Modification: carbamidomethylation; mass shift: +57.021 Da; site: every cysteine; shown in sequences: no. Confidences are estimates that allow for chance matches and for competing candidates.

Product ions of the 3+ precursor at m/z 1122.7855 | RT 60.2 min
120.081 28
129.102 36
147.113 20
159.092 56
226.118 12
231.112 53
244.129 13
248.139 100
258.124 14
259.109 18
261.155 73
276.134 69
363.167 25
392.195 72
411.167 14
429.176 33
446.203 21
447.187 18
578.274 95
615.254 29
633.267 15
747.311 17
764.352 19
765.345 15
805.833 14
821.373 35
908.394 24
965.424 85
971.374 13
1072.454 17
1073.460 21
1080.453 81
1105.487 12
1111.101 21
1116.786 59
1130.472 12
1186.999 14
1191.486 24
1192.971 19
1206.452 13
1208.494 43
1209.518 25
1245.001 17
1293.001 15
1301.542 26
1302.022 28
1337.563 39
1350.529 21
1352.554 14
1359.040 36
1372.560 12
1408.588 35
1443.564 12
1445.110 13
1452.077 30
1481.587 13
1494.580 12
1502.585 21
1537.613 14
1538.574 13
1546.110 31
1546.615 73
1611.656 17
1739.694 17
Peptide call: QFSTWDNDNDKFEGNCAEQDGSGWWMNK [99%]
Modifications: only the fixed ones; Precursor mass error: -2.0 ppm; Matched intensity: 82%; Species: Homo sapiens; Measured neutral mass: 3365.335 Da; Cleavage: one end was not made by the enzyme; Order not shown by the fragments: Q1-F2, N7-D8, N9-D10, K11-E13, G14-C16
Annotation:
120.081 28 immonium F
129.102 36 y1-H2O
147.113 20 y1
159.092 56 immonium W
226.118 12 unassigned
231.112 53 unassigned
244.129 13 y2-NH3
248.139 100 a2
258.124 14 b2-H2O
259.109 18 b2-NH3
261.155 73 y2
276.134 69 b2
363.167 25 b3
392.195 72 y3
411.167 14 unassigned
429.176 33 unassigned
446.203 21 b4-H2O
447.187 18 b4-NH3
578.274 95 y4
615.254 29 unassigned
633.267 15 b5-NH3
747.311 17 b6-H2O
764.352 19 y5
765.345 15 unassigned
805.833 14 b13-NH3²⁺
821.373 35 y6
908.394 24 y7
965.424 85 y8
971.374 13 b16-NH3²⁺
1072.454 17 y18²⁺
1073.460 21 unassigned
1080.453 81 y9
1105.487 12 unassigned
1111.101 21 unassigned
1116.786 59 prec-H2O³⁺
1130.472 12 unassigned
1186.999 14 y20²⁺
1191.486 24 y10-NH3
1192.971 19 b20-NH3²⁺
1206.452 13 b10-NH3
1208.494 43 y10
1209.518 25 unassigned
1245.001 17 unassigned
1293.001 15 b23-H2O²⁺
1301.542 26 y22²⁺
1302.022 28 b23²⁺
1337.563 39 y11
1350.529 21 y23-NH3²⁺
1352.554 14 unassigned
1359.040 36 y23²⁺
1372.560 12 unassigned
1408.588 35 y12
1443.564 12 y24-NH3²⁺
1445.110 13 unassigned
1452.077 30 y24²⁺
1481.587 13 b12-NH3
1494.580 12 unassigned
1502.585 21 y25²⁺
1537.613 14 y26-NH3²⁺
1538.574 13 unassigned
1546.110 31 y26²⁺
1546.615 73 y26²⁺ M+1
1611.656 17 unassigned
1739.694 17 y15

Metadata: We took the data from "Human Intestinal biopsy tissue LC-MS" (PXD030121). Species of origin: Homo sapiens. Experimental condition: material: colon biopsy tissue; clinical group: severe ulcerative colitis; treatment: none (no infliximab history). For digestion, trypsin was used. The measurements used Orbitrap Exploris 480 as the mass spectrometer and HCD for fragmentation.